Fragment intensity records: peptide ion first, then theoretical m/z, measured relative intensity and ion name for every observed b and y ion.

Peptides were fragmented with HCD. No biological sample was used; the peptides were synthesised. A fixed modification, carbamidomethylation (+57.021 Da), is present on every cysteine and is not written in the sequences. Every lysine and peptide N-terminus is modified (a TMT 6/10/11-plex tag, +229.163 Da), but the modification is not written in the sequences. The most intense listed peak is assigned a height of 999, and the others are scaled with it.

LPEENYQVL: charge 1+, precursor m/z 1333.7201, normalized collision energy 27
343.254 659 b1
359.229 10 y3
440.307 30 b2
569.350 230 b3
698.392 360 b4
765.378 10 y6
812.435 390 b5
975.498 509 b6
991.473 699 y8
1103.557 839 b7
1202.625 999 b8

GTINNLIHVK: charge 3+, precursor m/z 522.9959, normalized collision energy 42
287.192 40 b1
306.705 260 y3^2
376.276 899 y1
388.239 340 b2
475.344 799 y2
501.323 300 b3
612.403 549 y3
615.366 709 b4
725.487 110 y4
729.409 999 b5
842.493 300 b6
955.577 80 b7

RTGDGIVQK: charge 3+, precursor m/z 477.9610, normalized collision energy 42
244.163 80 b2^2
330.187 799 b4^2
358.698 260 b5^2
376.276 999 y1
415.240 90 b6^2
504.334 579 y2
603.403 200 y3
659.367 200 b4
716.389 160 b5
773.508 130 y5
829.473 80 b6
928.541 80 b7

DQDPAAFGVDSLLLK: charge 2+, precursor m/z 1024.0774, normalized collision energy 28
345.197 120 b1
376.276 250 y1
473.256 80 b2
489.360 160 y2
588.283 999 b3
602.444 120 y3
685.335 20 b4
715.528 40 y4
730.440 10 y12^2
756.373 90 b5
802.560 220 y5
827.410 160 b6
917.587 80 y6
974.478 110 b7
1016.655 20 y7
1031.500 50 b8
1073.677 120 y8
1130.568 50 b9
1220.745 100 y9
1245.595 120 b10
1291.782 60 y10
1332.627 30 b11
1362.819 20 y11
1445.711 40 b12
1459.872 380 y12
1558.795 50 b13
1574.899 20 y13
1671.879 30 b14
1702.958 20 y14

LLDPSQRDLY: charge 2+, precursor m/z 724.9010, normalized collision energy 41
182.081 30 y1
343.254 320 b1
456.338 180 b2
566.293 40 y4
571.365 999 b3
577.822 40 b8^2
668.418 20 b4
694.352 30 y5
755.450 70 b5
781.384 20 y6
878.437 899 y7
883.509 20 b6
1106.548 10 y9

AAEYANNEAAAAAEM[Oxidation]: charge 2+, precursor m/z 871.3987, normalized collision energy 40
166.053 959 y1
295.096 170 y2
301.207 230 b1
366.133 130 y3
372.244 270 b2
437.170 40 y4
501.287 989 b3
664.350 999 b4
735.387 889 b5
849.430 679 b6
963.473 240 b7
1092.516 230 b8
1163.553 140 b9
1234.590 80 b10
1305.627 30 b11